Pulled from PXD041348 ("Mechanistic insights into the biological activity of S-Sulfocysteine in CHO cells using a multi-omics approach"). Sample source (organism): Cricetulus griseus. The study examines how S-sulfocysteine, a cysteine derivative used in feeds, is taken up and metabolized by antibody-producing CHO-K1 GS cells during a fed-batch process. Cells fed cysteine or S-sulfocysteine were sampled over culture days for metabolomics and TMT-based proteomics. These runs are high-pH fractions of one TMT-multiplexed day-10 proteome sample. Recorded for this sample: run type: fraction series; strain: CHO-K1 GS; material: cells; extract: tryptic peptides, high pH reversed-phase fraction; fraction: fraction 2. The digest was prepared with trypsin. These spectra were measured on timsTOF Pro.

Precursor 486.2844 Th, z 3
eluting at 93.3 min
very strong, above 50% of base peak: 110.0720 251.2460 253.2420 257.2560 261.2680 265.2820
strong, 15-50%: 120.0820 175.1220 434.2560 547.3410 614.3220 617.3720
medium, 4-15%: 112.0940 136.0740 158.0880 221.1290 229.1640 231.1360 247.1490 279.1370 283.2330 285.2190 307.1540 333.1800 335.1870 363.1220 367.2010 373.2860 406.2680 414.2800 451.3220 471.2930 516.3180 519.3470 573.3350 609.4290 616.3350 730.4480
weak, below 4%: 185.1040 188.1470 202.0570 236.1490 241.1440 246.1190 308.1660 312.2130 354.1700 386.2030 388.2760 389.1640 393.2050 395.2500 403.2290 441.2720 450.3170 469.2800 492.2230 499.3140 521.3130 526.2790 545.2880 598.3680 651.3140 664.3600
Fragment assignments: y1 (175.1220), y3 (403.2290), y4 (516.3180), y5 (617.3720), y6 (730.4480), b3 (614.3220), y3-NH3 (386.2030), b2-H2O++ (241.1440), a1 (414.2800), a2 (471.2930), H immonium (110.0720)
Match: [TMTpro]-HGDIITIIDR [secure, 98%]
Mods: a TMTpro tag on the N-terminus; Chemical formula: C58[13C]7H110N16[15N]2O19; Theoretical neutral mass: 1455.8370 Da; Precursor error: -3.9 ppm; Matched intensity: 21%; Backbone bonds with an ion: 6 of 9; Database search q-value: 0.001; Precursor neutral mass: 1455.831 Da; Residues the ladder does not order: H1-D3, I8-D9